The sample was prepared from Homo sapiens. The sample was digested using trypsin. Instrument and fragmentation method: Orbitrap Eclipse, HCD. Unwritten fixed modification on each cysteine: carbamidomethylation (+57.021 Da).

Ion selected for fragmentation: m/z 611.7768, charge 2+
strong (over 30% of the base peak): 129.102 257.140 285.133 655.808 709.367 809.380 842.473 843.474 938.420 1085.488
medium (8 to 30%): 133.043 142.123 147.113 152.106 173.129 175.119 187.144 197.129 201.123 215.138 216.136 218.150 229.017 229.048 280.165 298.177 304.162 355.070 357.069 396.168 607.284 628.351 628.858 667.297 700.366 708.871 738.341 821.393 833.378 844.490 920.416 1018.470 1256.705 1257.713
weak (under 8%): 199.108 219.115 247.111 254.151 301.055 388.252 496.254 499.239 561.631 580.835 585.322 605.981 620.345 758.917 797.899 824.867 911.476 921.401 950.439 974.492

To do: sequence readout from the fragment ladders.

The neutral mass is 1221.539 Da for the 2+ precursor at m/z 611.7768.

The y ions, taken from the C-terminus, build up from water plus a proton (19.018):
y1 175.119: +156.101 = R
y2 304.162: +129.043 = E
y? 667.297: +363.135 = a gap, not read here
y? 738.341: +71.044 = A
y? 809.380: +71.039 = A
y? 938.420: +129.040 = E
y? 1085.488: +147.068 = F
Delta (MH+ - last y): 137.06 = H

That gives HFEAA[363.135]ER; these steps do not settle the rest.

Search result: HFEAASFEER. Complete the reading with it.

SFE accounts for the 363.135 gap (calc. 363.143).
Whole peptide: calculated 1221.541 Da, measured 1221.539.

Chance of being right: 0.99
Fragment annotation:
938.42	y_8
1085.49	y_9
257.14	a_2
285.13	b_2
809.38	y_7
396.17	b_3-H2O
304.16	y_2
738.34	y_6
175.12	y_1
920.42	y_8-H2O
667.30	y_5
921.40	y_8-NH3